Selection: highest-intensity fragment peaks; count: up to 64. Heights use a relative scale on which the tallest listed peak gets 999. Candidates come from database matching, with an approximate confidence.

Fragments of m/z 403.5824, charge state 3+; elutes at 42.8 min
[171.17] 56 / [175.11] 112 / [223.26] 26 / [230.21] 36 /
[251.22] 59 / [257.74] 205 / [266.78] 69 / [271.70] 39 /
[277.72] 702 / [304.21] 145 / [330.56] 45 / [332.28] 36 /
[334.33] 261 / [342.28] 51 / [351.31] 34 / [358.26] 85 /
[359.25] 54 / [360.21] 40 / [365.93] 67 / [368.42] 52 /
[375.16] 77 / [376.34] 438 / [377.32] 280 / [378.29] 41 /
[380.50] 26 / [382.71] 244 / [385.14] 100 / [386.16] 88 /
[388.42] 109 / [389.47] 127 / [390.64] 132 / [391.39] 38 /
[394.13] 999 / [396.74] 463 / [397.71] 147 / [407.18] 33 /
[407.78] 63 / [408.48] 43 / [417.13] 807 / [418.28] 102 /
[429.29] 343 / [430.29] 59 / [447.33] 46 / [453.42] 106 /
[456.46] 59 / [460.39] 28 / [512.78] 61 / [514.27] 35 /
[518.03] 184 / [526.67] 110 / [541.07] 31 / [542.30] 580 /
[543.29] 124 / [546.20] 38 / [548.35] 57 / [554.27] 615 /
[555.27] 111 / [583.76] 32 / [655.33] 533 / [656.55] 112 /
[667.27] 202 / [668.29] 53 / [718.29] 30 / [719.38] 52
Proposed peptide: [TMT6plex]-QAILHLER (99%)
Modified residues: a TMT 6/10/11-plex tag on the N-terminus; Mass error: +1.1 ppm; Explained intensity: 56%; Cleavages seen: 7 of 7; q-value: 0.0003; From protein: Superkiller complex protein 2 (SKIC2, Q15477); Neutral mass: 1207.725 Da; Stretches of unproven order: none
Annotation: y1+ (175.11), y4++ (277.72), y2+ (304.21), y5++ (334.33), b1+ (358.26), y6++ (390.64), b5++ (396.74), y3+ (417.13), y3+ iso1 (418.28), b2+ (429.29), b2+ iso1 (430.29), b6++ (453.42), b7++ (518.03), b3+ (542.30), b3+ iso1 (543.29), y4+ (554.27), y4+ iso1 (555.27), b4+ (655.33), y5+ (667.27), y5+ iso1 (668.29)

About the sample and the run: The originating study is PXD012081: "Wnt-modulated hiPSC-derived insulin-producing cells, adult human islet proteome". The sample was prepared from Homo sapiens. Sample details: run type: fraction series; material: hiPSC-derived pancreatic endocrine cells and adult pancreatic islets (mixed in TMT pool); extract: basic pH reversed-phase peptide fraction. For digestion, trypsin was used. MS2 spectra: CID, acquired on Orbitrap Fusion. The fragment scans are low resolution (about ±0.5 m/z).